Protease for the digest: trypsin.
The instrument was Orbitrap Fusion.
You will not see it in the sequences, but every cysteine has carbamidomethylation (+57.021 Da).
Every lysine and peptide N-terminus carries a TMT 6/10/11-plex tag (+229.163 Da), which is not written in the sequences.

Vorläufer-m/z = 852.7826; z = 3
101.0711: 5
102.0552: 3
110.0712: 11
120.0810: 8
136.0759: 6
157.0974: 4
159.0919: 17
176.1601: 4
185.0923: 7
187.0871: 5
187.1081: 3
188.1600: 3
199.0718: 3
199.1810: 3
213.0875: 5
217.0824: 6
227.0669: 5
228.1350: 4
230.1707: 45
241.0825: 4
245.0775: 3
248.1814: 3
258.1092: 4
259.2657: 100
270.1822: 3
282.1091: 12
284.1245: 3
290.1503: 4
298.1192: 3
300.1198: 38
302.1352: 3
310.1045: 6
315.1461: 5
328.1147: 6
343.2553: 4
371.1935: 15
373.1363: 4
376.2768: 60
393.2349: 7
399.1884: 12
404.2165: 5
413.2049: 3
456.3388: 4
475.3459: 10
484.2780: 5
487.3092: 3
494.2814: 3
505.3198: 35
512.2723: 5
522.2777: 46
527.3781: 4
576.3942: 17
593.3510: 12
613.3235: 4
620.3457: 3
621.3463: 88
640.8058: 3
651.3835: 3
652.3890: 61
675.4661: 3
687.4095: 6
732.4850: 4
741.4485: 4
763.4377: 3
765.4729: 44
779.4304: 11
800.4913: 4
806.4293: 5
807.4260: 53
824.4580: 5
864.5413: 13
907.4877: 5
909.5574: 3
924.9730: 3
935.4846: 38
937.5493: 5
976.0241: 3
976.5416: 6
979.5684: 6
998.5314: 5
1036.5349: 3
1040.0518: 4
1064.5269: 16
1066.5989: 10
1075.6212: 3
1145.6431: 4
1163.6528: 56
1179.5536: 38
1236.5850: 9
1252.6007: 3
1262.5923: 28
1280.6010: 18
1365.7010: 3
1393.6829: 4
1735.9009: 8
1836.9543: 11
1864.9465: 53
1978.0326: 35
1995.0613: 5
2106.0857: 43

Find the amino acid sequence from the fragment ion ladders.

The 3+ precursor ion, m/z 852.7826, has neutral mass 2555.326 Da.

With water plus a proton (19.018) as the starting point, the y ladder from the C-terminus reads:
y1 376.2768: +357.2590 = K(+229.16)
y2 505.3198: +129.0430 = E
y3 652.3890: +147.0692 = F
y4 765.4729: +113.0839 = L/I
y5 864.5413: +99.0684 = V
y6 979.5684: +115.0271 = D
y7 1066.5989: +87.0305 = S
y8 1163.6528: +97.0539 = P
From the end of the y ladder to the whole peptide (MH+): 1392.68 = residues not identified by this step

From the N-terminus, the b series, with one proton (1.007) as its origin:
b1 393.2349: +392.2276 = Y with the terminal +229.16
b2 522.2777: +129.0428 = E
b3 621.3463: +99.0686 = V
b4 807.4260: +186.0797 = W
b5 935.4846: +128.0586 = Q
b6 1064.5269: +129.0423 = E
b7 1179.5536: +115.0267 = D
b8 1280.6010: +101.0474 = T
b9 1393.6829: +113.0819 = L/I

The peptide in the match is YEVWQEDTLPSDVLFEK, at 2555.320 Da by calculation. The masses do not tell L from I, so that choice is not read from the ladders.

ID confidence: near certain
What each peak is: 621.3463 = b3; 652.3890 = y3; 376.2768 = y1; 1163.6528 = y8; 807.4260 = b4; 522.2777 = b2; 230.1707 = intact tag; 765.4729 = y4; 935.4846 = b5; 1179.5536 = b7; 300.1198 = PSD internal; 505.3198 = y2; 1262.5923 = b8-18; 1280.6010 = b8; 159.0919 = imm(W); 1064.5269 = b6; 864.5413 = y5; 399.1884 = PSDV internal; 282.1091 = PSD-18 internal; 593.3510 = a3; 779.4304 = a4; 1066.5989 = y7; 120.0810 = imm(F); 393.2349 = b1; 185.0923 = PS internal; 217.0824 = DT internal; 979.5684 = y6; 136.0759 = imm(Y); 101.0711 = imm(Q); 907.4877 = a5; 227.0669 = ED-18 internal; 512.2723 = PSDVL internal; 315.1461 = WQ internal; 157.0974 = PS-28 internal; 258.1092 = QE internal; 1393.6829 = b9; 1145.6431 = y8-18; 373.1363 = QED internal; 413.2049 = LPSD internal; 494.2814 = a2; 487.3092 = y2-18; 199.0718 = DT-18 internal; 245.0775 = ED internal; 1036.5349 = a6; 284.1245 = SDV-18 internal; 102.0552 = imm(E); 1252.6007 = a8; 1365.7010 = a9; 302.1352 = SDV internal